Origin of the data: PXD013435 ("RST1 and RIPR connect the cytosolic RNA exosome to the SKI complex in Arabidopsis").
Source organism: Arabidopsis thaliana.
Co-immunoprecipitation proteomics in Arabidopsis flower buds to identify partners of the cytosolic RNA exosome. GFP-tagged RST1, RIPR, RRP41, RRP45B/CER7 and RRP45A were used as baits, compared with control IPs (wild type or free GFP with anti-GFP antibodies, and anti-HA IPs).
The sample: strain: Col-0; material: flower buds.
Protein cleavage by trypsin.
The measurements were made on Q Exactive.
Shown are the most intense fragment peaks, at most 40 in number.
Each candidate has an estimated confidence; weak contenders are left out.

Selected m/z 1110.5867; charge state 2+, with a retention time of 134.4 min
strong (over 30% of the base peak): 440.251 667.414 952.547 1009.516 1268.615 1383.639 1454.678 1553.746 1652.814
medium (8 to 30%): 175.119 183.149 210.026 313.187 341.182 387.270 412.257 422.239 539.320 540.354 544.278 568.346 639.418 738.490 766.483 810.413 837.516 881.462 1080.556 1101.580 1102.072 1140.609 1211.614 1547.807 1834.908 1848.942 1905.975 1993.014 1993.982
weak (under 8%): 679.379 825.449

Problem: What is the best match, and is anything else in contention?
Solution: KVSGPVVVADGMAGAAMYELVR, fairly high, 90%

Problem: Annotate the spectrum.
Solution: 175.119 [y1], 341.182 [internal VSGP], 387.270 [y3], 540.354 [a6], 568.346 [b6], 639.418 [a7], 667.414 [b7], 679.379 [y5], 738.490 [a8], 766.483 [b8], 810.413 [y6], 837.516 [b9], 881.462 [y7], 952.547 [b10], 1009.516 [y9], 1080.556 [y10], 1101.580 [parent-H2O²⁺], 1102.072 [parent-NH3²⁺], 1140.609 [b12], 1268.615 [y12], 1383.639 [y13], 1454.678 [y14], 1553.746 [y15], 1652.814 [y16], 1848.942 [y18], 1905.975 [y19]